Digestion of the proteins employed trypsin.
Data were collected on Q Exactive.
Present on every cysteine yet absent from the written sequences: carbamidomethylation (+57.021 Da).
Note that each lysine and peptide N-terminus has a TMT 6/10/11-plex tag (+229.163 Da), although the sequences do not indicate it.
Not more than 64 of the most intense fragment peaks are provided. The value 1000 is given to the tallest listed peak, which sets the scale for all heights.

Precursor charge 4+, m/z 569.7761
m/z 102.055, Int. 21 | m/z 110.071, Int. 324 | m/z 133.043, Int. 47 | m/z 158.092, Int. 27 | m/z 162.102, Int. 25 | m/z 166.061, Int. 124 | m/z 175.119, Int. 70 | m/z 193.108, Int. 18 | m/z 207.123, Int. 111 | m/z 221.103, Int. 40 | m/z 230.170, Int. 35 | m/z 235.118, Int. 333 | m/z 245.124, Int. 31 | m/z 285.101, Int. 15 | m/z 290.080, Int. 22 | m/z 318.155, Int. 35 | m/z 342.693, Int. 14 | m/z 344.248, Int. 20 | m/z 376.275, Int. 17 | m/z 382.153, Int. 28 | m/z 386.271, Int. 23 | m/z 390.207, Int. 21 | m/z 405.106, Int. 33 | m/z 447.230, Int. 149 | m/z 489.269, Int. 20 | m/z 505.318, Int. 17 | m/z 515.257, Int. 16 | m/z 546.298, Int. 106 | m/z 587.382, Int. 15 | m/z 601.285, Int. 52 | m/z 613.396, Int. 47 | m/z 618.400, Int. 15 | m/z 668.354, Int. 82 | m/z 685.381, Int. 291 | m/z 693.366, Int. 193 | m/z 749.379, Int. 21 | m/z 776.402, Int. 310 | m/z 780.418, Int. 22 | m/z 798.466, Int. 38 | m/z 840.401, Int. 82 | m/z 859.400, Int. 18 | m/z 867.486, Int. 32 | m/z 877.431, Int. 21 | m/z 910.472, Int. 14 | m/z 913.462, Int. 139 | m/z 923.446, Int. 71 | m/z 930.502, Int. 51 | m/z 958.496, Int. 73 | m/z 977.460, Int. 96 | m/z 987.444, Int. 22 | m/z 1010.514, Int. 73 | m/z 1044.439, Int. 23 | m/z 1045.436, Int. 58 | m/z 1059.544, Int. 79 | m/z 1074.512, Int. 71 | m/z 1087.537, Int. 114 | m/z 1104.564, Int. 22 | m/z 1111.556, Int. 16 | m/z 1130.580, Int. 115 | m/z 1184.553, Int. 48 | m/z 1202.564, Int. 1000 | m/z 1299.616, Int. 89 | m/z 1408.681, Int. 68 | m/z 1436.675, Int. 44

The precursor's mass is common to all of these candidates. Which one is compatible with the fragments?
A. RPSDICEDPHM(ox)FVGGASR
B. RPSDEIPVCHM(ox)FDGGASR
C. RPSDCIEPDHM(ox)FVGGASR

Selected: A, RPSDICEDPHM(ox)FVGGASR. Ion matches (b and y): 16 for A, 5 for B and 13 for C.

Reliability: 99%
Ions assigned:
1202.564 b8+
235.118 internal PH
110.071 immonium H
776.402 y8-CH4SO+
685.381 b4+
693.366 y7+
447.230 y5+
913.462 y9-CH4SO+
1087.537 b7+
207.123 internal PH-CO
546.298 y6+
977.460 y9+
1299.616 b9+
668.354 b4-NH3+
840.401 y8+
1059.544 a7+
958.496 b6+
1010.514 y10-CH4SO+
1074.512 y10+
175.119 y1+
1408.681 a10+
930.502 a6+
1184.553 b8-H2O+
133.043 immonium C(cam)
1436.675 b10+
798.466 b5+
230.170 cleaved tag
405.106 internal CED
245.124 y2-NH3+
382.153 internal PHM(ox)
158.092 y1-NH3+
386.271 b1+
290.080 internal CE
390.207 y4+
102.055 immonium E
285.101 internal HM(ox)